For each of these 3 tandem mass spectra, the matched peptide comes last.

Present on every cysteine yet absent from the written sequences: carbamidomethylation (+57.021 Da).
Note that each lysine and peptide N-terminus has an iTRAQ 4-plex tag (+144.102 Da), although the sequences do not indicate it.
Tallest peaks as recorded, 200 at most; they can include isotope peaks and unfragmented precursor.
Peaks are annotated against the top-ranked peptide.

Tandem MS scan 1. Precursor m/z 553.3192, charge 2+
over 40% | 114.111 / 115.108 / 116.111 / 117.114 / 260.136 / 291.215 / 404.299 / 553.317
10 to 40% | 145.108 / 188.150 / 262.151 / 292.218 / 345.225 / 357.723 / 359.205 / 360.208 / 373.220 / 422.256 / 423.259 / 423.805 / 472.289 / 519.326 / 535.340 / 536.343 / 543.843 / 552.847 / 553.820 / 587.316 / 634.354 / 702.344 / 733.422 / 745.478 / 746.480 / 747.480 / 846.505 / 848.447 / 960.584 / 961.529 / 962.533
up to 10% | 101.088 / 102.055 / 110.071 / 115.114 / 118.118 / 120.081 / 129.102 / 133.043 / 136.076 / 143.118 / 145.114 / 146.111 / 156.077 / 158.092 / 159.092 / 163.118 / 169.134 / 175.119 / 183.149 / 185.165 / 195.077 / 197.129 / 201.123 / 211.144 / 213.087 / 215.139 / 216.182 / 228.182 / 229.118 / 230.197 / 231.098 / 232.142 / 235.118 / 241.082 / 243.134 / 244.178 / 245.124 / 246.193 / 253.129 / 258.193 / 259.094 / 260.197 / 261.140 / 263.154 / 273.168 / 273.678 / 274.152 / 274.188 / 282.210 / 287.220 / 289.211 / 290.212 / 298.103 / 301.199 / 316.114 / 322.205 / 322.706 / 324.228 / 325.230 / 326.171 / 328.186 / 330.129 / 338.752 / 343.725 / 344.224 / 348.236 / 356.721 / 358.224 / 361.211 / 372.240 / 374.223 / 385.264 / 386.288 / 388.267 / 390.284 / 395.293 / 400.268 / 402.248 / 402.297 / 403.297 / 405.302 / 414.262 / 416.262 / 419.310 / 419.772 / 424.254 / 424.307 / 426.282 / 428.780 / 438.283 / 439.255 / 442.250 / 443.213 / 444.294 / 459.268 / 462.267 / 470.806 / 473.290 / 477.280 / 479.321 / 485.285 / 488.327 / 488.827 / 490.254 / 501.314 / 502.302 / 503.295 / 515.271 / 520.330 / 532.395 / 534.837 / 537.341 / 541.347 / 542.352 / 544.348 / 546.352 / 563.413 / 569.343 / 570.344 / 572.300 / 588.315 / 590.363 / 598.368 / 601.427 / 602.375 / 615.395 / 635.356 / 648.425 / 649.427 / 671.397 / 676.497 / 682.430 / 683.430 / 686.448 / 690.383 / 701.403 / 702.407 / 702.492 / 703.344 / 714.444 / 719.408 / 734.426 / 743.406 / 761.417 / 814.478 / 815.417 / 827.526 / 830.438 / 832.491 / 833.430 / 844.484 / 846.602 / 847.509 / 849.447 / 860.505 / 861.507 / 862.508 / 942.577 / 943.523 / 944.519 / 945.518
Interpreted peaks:
- y1+, 291.22
- y2+, 404.30
- y3+, 519.33
- y4+, 634.35
- y5+, 733.42
- y6+, 846.51
- b1+, 260.14
- b2+, 373.22
- b3+, 472.29
- b4+, 587.32
- b5+, 702.34
- y1-NH3+, 274.19
- y2-H2O+, 386.29
- y3-H2O+, 501.31
- y3-NH3+, 502.30
- a1+, 232.14
- a2+, 345.23
- a3+, 444.29
- precursor++, 553.32
- int(DL-CO), 201.12
- int(DL), 229.12
- int(LVD), 328.19
- int(VDD), 330.13
- int(LVDD), 443.21
- cleaved tag, 145.11
- reporter ion, 114.11
- reporter ion, 115.11
- reporter ion, 115.11
- reporter ion, 116.11
- reporter ion, 117.11
- reporter ion isotope, 118.12
- cleaved tag isotope, 146.11
- b1+ isotope, 261.14
- y1+ isotope, 292.22
- b2+ isotope, 374.22
- y2+ isotope, 405.30
- b3+ isotope, 473.29
- y3+ isotope, 520.33
- precursor++ isotope, 553.82
- b4+ isotope, 588.32
- y4+ isotope, 635.36
- b5+ isotope, 703.34
- y5+ isotope, 734.43
- y6+ isotope, 847.51
Putative IDs: {"DLVDDLK": "99%"}
Theoretical neutral mass: 1104.6270 Da
Matched intensity: 57%
Source protein: Annexin A5 (Anxa5, P48036)
Species: Mus musculus
Precursor neutral mass: 1104.624 Da

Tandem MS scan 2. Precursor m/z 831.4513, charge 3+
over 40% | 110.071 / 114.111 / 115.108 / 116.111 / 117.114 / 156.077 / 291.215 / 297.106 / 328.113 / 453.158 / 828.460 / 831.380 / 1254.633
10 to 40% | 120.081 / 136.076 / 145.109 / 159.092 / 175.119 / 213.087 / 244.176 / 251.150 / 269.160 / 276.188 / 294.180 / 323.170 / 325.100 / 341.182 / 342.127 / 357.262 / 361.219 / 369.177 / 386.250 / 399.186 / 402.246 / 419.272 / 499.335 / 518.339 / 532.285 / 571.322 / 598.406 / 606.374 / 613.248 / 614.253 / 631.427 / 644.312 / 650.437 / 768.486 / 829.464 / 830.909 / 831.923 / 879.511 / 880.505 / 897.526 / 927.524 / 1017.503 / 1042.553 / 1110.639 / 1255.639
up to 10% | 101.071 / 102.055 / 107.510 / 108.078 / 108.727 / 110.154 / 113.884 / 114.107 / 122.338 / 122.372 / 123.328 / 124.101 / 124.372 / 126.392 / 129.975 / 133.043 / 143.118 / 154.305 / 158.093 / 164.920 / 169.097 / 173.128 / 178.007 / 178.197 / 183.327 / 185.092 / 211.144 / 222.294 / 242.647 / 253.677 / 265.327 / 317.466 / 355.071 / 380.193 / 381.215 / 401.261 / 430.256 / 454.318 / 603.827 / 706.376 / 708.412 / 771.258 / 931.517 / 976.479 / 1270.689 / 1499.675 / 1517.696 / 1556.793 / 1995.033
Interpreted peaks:
- y1+, 175.12
- y3+, 361.22
- y8+, 828.46
- y9+, 927.52
- y10+, 1042.55
- y12+, 1254.63
- b1+, 244.18
- b2+, 357.26
- b3+, 454.32
- b5+, 650.44
- y1-NH3+, 158.09
- immonium E, 102.06
- cleaved tag, 145.11
- reporter ion, 114.11
- reporter ion, 114.11
- reporter ion, 115.11
- reporter ion, 116.11
- reporter ion, 117.11
- y8+ isotope, 829.46
- y12+ isotope, 1255.64
Putative IDs: {"VLPPVSTEGLTPDDVPALADSVR": "90%"}
Theoretical neutral mass: 2491.3292 Da
Matched intensity: 34%
Source protein: 1-acyl-sn-glycerol-3-phosphate acyltransferase alpha (Agpat1, O35083)
Species: Mus musculus
Precursor neutral mass: 2491.332 Da

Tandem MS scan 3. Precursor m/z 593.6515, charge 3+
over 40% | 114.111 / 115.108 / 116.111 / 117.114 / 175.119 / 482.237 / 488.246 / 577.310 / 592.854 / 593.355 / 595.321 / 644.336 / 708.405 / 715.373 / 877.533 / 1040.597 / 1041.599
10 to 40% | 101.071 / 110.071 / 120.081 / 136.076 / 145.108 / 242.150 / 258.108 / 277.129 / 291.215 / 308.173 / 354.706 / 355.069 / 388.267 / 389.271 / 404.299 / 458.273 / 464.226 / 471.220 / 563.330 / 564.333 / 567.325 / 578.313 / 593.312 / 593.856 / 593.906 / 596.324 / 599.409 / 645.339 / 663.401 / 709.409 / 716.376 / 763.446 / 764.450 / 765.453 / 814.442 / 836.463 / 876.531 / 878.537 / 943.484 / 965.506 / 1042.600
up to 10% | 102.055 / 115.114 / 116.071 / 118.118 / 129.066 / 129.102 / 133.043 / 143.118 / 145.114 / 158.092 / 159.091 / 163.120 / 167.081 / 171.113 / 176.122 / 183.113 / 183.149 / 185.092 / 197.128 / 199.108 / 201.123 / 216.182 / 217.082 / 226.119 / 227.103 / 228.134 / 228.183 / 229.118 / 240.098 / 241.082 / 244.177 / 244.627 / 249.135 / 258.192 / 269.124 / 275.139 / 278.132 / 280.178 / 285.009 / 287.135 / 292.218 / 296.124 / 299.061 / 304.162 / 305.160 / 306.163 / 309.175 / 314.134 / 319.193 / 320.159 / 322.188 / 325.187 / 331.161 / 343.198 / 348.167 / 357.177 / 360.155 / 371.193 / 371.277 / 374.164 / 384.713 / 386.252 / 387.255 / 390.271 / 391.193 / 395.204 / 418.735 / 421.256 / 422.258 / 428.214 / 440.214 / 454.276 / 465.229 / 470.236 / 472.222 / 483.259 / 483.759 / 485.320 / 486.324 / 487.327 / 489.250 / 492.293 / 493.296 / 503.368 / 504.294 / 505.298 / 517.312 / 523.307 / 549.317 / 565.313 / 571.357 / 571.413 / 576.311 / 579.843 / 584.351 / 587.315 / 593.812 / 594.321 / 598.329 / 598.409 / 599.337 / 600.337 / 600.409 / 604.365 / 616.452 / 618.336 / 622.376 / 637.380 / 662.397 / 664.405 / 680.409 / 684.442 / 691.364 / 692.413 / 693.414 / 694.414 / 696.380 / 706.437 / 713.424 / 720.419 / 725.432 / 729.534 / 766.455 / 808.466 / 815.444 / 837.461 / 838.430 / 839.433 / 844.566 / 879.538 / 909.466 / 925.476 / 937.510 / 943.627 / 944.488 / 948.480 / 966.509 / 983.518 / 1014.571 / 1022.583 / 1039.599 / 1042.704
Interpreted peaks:
- y1+, 175.12
- y2+, 304.16
- y3+, 391.19
- y4+, 488.25
- y4++, 244.63
- y5+, 587.32
- y6+, 644.34
- y7+, 715.37
- y8+, 814.44
- y9+, 943.48
- b1+, 308.17
- b2+, 395.20
- b3+, 482.24
- b4+, 595.32
- b5+, 708.41
- b6+, 836.46
- b7+, 965.51
- y1-NH3+, 158.09
- y2-NH3+, 287.14
- y3-NH3+, 374.16
- y4-H2O+, 470.24
- y4-NH3+, 471.22
- y9-H2O+, 925.48
- b3-H2O+, 464.23
- b4-H2O+, 577.31
- b7-NH3+, 948.48
- a1+, 280.18
- a4+, 567.33
- a5+, 680.41
- a6+, 808.47
- a7+, 937.51
- int(AG), 129.07
- int(VA-CO), 143.12
- int(PS-H2O), 167.08
- int(VA), 171.11
- int(SI-H2O), 183.11
- int(PS), 185.09
- int(VP), 197.13
- int(SI), 201.12
- int(SE), 217.08
- int(VAG), 228.13
- int(EV), 229.12
- int(QE-H2O), 240.10
- int(LQ), 242.15
- int(QE), 258.11
- int(PSE-H2O), 296.12
- int(PSE), 314.13
- int(AGVP), 325.19
- int(QEV), 357.18
- int(LQE), 371.19
- int(QEVA), 428.21
- immonium Q, 101.07
- immonium E, 102.06
- immonium Y, 136.08
- cleaved tag, 145.11
- reporter ion, 114.11
- reporter ion, 115.11
- reporter ion, 115.11
- reporter ion, 116.11
- reporter ion, 117.11
- reporter ion isotope, 118.12
- y1+ isotope, 176.12
- b1+ isotope, 309.18
- b3-H2O+ isotope, 465.23
- y4-NH3+ isotope, 472.22
- y4+ isotope, 489.25
- b4-H2O+ isotope, 578.31
- b4+ isotope, 596.32
- y6+ isotope, 645.34
- b5+ isotope, 709.41
- y7+ isotope, 716.38
- y8+ isotope, 815.44
- b6+ isotope, 837.46
- y9+ isotope, 944.49
- b7+ isotope, 966.51
Putative IDs: {"YSSILQEVAGVPSER": "99%"}
Theoretical neutral mass: 1777.9332 Da
Matched intensity: 55%
Source protein: Lamin tail domain-containing protein 2 (Lmntd2, Q0VET5)
Species: Mus musculus
Precursor neutral mass: 1777.933 Da

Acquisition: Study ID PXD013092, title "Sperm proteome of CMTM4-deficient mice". Sample source (organism): Mus musculus. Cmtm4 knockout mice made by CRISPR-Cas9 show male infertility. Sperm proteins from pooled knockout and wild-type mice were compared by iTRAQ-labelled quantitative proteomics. Experimental condition: material: sperm; itraq mix: Cmtm4 knockout and wild type. The digesting enzyme was trypsin. Tandem mass spectra were obtained on Q Exactive.